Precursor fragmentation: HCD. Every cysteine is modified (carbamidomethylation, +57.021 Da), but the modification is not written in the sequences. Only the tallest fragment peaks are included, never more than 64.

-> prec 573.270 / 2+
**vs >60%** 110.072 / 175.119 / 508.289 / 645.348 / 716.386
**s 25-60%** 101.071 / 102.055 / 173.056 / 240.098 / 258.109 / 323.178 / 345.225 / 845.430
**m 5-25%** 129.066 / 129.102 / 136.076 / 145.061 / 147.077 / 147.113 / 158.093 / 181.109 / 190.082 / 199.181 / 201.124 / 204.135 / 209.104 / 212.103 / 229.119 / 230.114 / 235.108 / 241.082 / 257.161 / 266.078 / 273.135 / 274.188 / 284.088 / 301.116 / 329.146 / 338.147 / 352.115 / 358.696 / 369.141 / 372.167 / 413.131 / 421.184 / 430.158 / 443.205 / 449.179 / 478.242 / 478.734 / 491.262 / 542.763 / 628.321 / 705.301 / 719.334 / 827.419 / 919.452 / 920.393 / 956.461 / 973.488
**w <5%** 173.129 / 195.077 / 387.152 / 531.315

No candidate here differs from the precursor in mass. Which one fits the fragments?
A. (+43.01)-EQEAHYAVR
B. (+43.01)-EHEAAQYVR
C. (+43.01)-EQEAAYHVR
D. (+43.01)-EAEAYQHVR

Choice A, (+43.01)-EQEAHYAVR. b and y ions matched to peaks: 13 for A, 4 for B, 11 for C and 4 for D.

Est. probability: 0.99
Labelled peaks:
101.07: imm(Q)
102.06: imm(E)
110.07: imm(H)
136.08: imm(Y)
145.06: a1
158.09: y1-NH3
173.06: b1
175.12: y1
181.11: int(AH-CO)
209.10: int(AH)
230.11: int(QE-CO)
235.11: int(YA)
240.10: int(QE-H2O)
257.16: y2-NH3
258.11: int(QE)
274.19: y2
284.09: b2-NH3
301.12: b2
323.18: y5(2+)
329.15: int(QEA)
338.15: int(EAH)
345.23: y3
358.70: y6(2+)
372.17: int(AHY)
413.13: b3-NH3
430.16: b3
443.21: int(AHYA)
478.24: y8-H2O(2+)
478.73: y8-NH3(2+)
491.26: y4-NH3
508.29: y4
628.32: y5-NH3
645.35: y5
716.39: y6
827.42: y7-H2O
845.43: y7
956.46: y8-NH3
973.49: y8